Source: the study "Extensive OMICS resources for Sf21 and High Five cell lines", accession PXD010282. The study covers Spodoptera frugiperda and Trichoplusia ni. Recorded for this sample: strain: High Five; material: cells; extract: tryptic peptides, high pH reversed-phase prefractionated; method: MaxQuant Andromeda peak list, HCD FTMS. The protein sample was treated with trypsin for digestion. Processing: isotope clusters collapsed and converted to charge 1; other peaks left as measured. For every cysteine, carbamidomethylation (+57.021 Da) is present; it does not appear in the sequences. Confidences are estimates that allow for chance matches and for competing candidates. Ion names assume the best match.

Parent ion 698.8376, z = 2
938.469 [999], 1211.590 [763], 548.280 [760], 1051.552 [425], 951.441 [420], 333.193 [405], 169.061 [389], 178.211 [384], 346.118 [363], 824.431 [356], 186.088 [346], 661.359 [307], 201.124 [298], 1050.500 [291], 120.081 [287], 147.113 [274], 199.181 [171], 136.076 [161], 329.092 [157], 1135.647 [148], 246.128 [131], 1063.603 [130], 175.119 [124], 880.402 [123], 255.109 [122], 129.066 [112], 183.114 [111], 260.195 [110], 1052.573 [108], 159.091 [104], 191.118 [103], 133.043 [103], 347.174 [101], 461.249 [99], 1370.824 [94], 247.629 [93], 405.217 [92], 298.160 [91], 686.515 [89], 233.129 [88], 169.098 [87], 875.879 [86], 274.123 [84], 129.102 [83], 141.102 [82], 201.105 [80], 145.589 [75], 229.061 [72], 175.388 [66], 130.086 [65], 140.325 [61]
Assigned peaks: y1 = 147.113 | y2 = 333.193 | y3 = 461.249 | y4 = 548.280 | y5 = 661.359 | y6 = 824.431 | y7 = 938.469 | y8 = 1051.552 | y9 = 1211.590 | b2 = 186.088 | b3 = 346.118 | y1-H2O = 129.102 | y1-NH3 = 130.086 | b2-NH3 = 169.061 | b3-NH3 = 329.092 | int(LS-H2O) = 183.114 | int(LS) = 201.124 | int(CL-CO) = 246.128 | int(CL) = 274.123 | immonium C(cam) = 133.043 | immonium Y = 136.076 | immonium W = 159.091
Assignment: GQCLNYLSQWK [0.99]
Modified residues: only the fixed ones | Monoisotopic mass: 1395.6605 Da | Precursor error: +0.1 ppm | Protein: Uncharacterized protein C7orf50 homolog (LOC113496818, A0A7E5VUF9) | Species: Trichoplusia ni | Residues whose order the peaks leave open: G1-Q2